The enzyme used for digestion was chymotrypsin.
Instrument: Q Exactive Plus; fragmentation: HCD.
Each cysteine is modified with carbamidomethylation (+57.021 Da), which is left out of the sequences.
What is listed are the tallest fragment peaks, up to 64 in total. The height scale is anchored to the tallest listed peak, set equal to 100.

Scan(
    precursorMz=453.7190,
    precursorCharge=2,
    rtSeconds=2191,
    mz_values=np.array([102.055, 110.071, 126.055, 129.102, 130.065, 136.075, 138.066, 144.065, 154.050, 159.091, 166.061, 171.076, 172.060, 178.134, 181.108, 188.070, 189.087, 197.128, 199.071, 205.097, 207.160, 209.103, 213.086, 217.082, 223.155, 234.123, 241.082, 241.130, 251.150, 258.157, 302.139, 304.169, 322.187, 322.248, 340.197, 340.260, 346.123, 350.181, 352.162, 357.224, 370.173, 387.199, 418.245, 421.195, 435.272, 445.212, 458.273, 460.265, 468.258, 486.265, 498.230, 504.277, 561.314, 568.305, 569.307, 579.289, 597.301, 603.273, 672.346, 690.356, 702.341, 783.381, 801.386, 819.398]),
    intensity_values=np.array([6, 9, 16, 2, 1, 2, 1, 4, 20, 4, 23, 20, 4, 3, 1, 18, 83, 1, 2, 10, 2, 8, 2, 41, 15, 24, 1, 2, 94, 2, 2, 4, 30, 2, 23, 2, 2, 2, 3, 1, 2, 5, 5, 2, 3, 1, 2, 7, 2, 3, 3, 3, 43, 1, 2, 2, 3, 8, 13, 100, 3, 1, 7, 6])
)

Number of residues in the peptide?
7 amino acid residues.

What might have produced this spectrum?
{"SEETRVW": 0.99}

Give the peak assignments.
205.097 [y1], 304.169 [y2], 460.265 [y3], 561.314 [y4], 690.356 [y5], 819.398 [y6], 217.082 [b2], 346.123 [b3], 603.273 [b5], 302.139 [b5++], 702.341 [b6], 672.346 [y5-H2O], 801.386 [y6-H2O], 199.071 [b2-H2O], 189.087 [a2], 258.157 [TR internal], 357.224 [TRV internal], 387.199 [ETR internal], 486.265 [ETRV internal], 102.055 [immonium E], 159.091 [immonium W]